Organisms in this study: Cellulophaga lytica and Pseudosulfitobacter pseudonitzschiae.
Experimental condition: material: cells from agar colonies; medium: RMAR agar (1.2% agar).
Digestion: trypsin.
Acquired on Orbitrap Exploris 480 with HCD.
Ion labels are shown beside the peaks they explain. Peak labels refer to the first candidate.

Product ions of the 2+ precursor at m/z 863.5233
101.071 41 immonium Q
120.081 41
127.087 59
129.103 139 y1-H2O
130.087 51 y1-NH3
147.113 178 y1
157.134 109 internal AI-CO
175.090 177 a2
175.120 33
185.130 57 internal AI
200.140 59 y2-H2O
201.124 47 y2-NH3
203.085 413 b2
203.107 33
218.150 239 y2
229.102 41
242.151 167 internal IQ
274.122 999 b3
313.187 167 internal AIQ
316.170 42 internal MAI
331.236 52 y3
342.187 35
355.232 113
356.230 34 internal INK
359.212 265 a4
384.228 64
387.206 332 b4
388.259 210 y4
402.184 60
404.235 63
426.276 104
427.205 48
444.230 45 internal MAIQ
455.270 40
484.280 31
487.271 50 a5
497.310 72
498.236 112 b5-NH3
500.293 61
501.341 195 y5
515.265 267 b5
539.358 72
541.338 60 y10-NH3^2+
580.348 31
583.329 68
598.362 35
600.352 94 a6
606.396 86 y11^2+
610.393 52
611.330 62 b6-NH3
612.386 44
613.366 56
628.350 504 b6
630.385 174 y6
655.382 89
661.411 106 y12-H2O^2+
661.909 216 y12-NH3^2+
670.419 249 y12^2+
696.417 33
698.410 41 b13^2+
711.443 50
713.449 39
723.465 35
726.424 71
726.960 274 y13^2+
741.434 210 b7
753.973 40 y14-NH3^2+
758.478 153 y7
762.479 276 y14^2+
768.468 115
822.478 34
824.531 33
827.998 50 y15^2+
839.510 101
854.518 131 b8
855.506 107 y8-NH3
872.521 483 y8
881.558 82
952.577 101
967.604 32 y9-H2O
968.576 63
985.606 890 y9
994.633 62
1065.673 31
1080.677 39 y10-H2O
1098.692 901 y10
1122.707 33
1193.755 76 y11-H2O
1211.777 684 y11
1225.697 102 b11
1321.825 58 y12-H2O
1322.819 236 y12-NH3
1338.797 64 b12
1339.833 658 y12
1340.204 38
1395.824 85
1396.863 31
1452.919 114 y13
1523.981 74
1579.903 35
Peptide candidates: {"AMAIQLIINKELGLAK": 0.99}
Modified residues: none | Formula: C78H140N20O21S | Intensity explained: 82% | Source protein: Fused isobutyryl-CoA mutase (icmF, F0RHS9) | Location: 975-990 | Taxon: Cellulophaga lytica | Observed mass: 1725.032 Da | Stretches of unproven order: none